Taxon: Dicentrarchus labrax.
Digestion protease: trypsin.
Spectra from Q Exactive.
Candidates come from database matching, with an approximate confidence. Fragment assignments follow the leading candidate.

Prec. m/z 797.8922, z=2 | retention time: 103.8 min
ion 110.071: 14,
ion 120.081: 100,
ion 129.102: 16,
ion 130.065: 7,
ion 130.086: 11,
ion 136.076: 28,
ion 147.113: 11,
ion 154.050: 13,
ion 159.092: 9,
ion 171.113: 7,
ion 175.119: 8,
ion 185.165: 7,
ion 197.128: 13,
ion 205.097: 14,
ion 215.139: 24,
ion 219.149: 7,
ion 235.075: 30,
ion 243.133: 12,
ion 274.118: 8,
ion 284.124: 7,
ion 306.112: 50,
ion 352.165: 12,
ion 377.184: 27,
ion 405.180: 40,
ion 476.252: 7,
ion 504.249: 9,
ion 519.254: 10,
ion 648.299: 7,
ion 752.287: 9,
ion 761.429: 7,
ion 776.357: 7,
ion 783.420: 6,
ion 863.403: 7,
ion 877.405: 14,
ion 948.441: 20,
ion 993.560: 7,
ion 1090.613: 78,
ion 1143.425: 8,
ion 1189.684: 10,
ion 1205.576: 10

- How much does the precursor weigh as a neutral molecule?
  1593.770 Da, i.e. (m/z − 1.00728) × 2.

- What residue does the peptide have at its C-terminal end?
  That is lysine (K).

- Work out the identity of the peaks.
  120.081 immonium F; 215.139 a2; 948.441 y8; 129.102 y1-H2O; 877.405 y7; 243.133 b2; 130.086 y1-NH3; 147.113 y1; 1205.576 y11; 519.254 y4; 159.092 immonium W; 648.299 y5; 776.357 y6

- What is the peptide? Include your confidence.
  ELFGSLATQEGEWK [99%]
Probably mixed in: SM(ox)AVVPPISLSTTFK, charge 2, m/z 797.43; its peaks: 235.075 b2; 306.112 b3; 405.180 b4; 504.249 b5; 783.420 y7; 993.560 y9; 1090.613 y10; 1189.684 y11